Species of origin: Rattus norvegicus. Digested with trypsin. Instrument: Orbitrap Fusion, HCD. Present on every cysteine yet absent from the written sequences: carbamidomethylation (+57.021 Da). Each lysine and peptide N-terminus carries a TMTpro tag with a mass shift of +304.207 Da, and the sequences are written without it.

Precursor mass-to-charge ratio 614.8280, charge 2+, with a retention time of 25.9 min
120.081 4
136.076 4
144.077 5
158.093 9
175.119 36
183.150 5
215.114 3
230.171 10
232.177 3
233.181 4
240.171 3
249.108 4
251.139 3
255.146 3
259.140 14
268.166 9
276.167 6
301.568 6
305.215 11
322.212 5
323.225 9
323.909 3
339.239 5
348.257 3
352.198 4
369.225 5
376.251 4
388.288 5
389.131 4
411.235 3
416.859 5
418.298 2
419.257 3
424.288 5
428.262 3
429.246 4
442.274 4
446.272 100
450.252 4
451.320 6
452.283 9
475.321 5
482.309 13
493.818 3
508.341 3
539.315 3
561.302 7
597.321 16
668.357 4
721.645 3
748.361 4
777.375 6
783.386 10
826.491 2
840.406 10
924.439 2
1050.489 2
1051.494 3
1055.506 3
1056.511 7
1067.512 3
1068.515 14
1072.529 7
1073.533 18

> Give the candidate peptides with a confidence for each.
FSEDGITR
Certainty: very strong, 99%

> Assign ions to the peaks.
175.119,y1
276.167,y2
446.272,y4
561.302,y5
777.375,y7
452.283,b1
539.315,b2
668.357,b3
783.386,b4
840.406,b5
158.093,y1-NH3
259.140,y2-NH3
428.262,y4-H2O
429.246,y4-NH3
424.288,a1
389.131,int. SEDG
120.081,immonium F
305.215,cleaved tag

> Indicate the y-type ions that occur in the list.
y1, y2, y4, y5 and y7.

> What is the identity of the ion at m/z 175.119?
Identity of m/z 175.119: y1 - the last residue (R), charge 1+.

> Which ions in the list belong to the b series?
b1, b2, b3, b4 and b5.

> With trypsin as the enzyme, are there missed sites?
Count: 0.